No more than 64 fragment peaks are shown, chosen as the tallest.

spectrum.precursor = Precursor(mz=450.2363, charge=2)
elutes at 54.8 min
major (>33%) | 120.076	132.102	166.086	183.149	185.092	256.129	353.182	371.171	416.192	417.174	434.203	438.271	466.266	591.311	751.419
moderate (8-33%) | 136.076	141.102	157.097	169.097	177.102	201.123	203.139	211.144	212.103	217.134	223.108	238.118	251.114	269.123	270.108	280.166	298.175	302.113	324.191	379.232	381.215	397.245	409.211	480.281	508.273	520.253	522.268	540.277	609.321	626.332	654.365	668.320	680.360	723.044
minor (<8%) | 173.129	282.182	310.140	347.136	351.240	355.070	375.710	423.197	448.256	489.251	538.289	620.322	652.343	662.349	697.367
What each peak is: 157.097 (a2) | 166.086 (y1) | 185.092 (b2) | 223.108 (y2) | 238.118 (b3-H2O) | 256.129 (b3) | 269.123 (int PNG) | 282.182 (int API) | 353.182 (b4) | 379.232 (int PAPI) | 416.192 (y4-H2O) | 417.174 (y4-NH3) | 434.203 (y4) | 438.271 (a5) | 448.256 (b5-H2O) | 466.266 (b5)
Ranked matches:
- SPAPIPNGF - 0.99
Elemental formula: C42H62N10O12; Matched intensity: 44%; Protein's organism: Homo sapiens; Stretches of unproven order: S1-P2, P6-N7

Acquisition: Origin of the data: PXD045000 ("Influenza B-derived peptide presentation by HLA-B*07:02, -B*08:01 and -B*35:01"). The origin of the sample is Homo sapiens. The sample: strain: C1R.B*35:01; material: B-lymphoblastoid cells; genotype: transfected with HLA-B*35:01; treatment: uninfected; extract: HLA class I peptides immunopurified with W6/32 antibody; fraction: pool 7. Protease: none. Acquisition was done on Q Exactive.